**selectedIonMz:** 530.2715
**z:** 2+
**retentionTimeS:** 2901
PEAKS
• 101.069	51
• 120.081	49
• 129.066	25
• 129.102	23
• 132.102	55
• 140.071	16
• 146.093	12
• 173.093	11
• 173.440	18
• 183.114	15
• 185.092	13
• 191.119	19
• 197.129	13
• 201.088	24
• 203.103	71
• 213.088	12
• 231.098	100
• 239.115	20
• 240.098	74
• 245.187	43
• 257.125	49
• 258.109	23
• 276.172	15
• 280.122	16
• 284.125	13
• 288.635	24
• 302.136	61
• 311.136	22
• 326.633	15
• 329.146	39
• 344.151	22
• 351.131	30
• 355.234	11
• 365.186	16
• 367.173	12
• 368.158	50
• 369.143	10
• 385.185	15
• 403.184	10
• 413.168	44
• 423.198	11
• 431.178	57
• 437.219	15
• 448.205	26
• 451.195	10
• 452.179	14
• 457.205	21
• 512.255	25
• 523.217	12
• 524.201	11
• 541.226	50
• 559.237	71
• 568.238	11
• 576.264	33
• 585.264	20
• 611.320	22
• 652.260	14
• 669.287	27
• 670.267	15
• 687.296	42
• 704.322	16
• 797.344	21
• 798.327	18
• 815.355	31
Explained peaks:
m/z 132.102: y1
m/z 245.187: y2
m/z 231.098: b2
m/z 302.136: b3
m/z 431.178: b4
m/z 559.237: b5
m/z 687.296: b6
m/z 815.355: b7
m/z 355.234: y3-H2O
m/z 213.088: b2-H2O
m/z 284.125: b3-H2O
m/z 413.168: b4-H2O
m/z 541.226: b5-H2O
m/z 669.287: b6-H2O
m/z 670.267: b6-NH3
m/z 797.344: b7-H2O
m/z 798.327: b7-NH3
m/z 203.103: a2
m/z 403.184: a4
m/z 173.093: EA-CO internal
m/z 201.088: EA internal
m/z 240.098: EQ-H2O internal
m/z 257.125: QQ internal
m/z 258.109: EQ internal
m/z 311.136: AEQ-H2O internal
m/z 329.146: AEQ internal
m/z 385.185: QQQ internal
m/z 457.205: AEQQ internal
Likeliest peptide: TEAEQQQLI
Estimated probability: 99%
Modified residues: none | Molecular formula: C44H74N12O18 | Calculated monoisotopic mass: 1058.5244 Da | Error: +3.8 ppm | Measured neutral mass: 1058.528 Da

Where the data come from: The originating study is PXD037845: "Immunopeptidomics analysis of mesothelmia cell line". The biological material was derived from Homo sapiens. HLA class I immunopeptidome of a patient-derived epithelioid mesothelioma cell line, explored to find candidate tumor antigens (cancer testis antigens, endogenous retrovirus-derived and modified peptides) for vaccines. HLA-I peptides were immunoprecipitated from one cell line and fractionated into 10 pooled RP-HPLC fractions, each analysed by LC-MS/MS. No digest: the peptides were measured without adding a protease. What were the spectra measured on? Orbitrap Fusion.